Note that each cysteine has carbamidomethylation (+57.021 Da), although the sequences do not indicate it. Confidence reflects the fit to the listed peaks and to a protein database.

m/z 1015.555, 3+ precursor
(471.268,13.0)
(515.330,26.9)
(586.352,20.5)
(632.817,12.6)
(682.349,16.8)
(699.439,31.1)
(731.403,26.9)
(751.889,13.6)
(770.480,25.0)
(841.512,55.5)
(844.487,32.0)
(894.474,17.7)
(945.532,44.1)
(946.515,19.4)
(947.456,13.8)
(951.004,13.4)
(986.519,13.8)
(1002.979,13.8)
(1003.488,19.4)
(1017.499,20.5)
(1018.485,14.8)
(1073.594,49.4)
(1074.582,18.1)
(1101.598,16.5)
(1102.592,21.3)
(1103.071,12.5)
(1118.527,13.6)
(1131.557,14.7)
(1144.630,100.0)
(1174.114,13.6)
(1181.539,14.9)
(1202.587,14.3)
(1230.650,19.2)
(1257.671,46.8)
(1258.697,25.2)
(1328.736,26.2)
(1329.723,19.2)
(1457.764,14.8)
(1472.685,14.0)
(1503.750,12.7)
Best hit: KGSSILIAAPYKEQTEAIAQTITDLVQR
Reliability: 90%
Modified residues: none; Bonds covered: 12 of 27; Neutral mass: 3043.643 Da; Residues whose order the peaks leave open: K1-L6, P10-E16, T23-D24, L25-R28
Marked peaks:
y4: 515.330
b6: 586.352
b7: 699.439
y6: 731.403
b8: 770.480
b9: 841.512
y7: 844.487
b17^2: 894.474
y8: 945.532
y9: 1073.594
y19^2: 1102.592
y10: 1144.630
y12: 1328.736

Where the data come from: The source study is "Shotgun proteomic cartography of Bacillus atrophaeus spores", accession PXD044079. Sample from Bacillus atrophaeus ATCC 9372. The protease here was trypsin. Instrument = Q Exactive HF.